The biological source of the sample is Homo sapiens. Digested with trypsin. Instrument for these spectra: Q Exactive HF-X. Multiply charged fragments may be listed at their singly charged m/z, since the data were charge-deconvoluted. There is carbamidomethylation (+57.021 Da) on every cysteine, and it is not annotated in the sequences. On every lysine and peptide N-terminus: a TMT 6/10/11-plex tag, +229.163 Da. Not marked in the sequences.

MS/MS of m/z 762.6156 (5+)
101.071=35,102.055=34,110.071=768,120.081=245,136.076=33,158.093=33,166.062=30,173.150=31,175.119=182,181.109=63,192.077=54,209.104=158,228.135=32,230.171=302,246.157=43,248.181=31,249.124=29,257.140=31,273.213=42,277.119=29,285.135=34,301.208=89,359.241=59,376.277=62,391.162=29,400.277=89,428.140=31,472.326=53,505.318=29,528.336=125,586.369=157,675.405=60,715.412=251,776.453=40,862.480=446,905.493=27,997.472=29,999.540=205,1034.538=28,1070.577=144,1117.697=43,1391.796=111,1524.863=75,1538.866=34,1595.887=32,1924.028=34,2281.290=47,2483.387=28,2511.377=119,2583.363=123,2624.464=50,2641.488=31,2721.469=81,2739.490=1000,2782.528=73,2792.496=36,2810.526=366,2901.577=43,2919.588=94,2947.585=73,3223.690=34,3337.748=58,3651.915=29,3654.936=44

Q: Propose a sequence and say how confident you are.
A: {"AVQFTEEKFGQAEKTELDAHFENLLAR": 0.99}

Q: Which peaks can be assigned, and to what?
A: immonium Q at 101.071, immonium E at 102.055, immonium H at 110.071, immonium F at 120.081, y1-NH3 at 158.093, y1 at 175.119, internal AH-CO at 181.109, internal AH at 209.104, internal VQ at 228.135, intact tag at 230.171, y2 at 246.157, internal FT at 249.124, internal HF-CO at 257.140, a1 at 273.213, internal FE at 277.119, internal HF at 285.135, b1 at 301.208, y3 at 359.241, internal FEN at 391.162, b2 at 400.277, y4 at 472.326, b3 at 528.336, y5 at 586.369, b4 at 675.405, y6 at 715.412, b5 at 776.453, y7 at 862.480, b6 at 905.493, y8 at 999.540, b7 at 1034.538, y9 at 1070.577, b8 at 1391.796, b9 at 1538.866, b10 at 1595.887, b13 at 1924.028, b14 at 2281.290, a16 at 2483.387, b16 at 2511.377, b17 at 2624.464, b18-H2O at 2721.469, b18 at 2739.490, a19 at 2782.528, b19-H2O at 2792.496, b19 at 2810.526, a20 at 2919.588, b20 at 2947.585, b22 at 3223.690, b23 at 3337.748

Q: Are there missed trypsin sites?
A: 2; cleavage was missed after K8 and K14.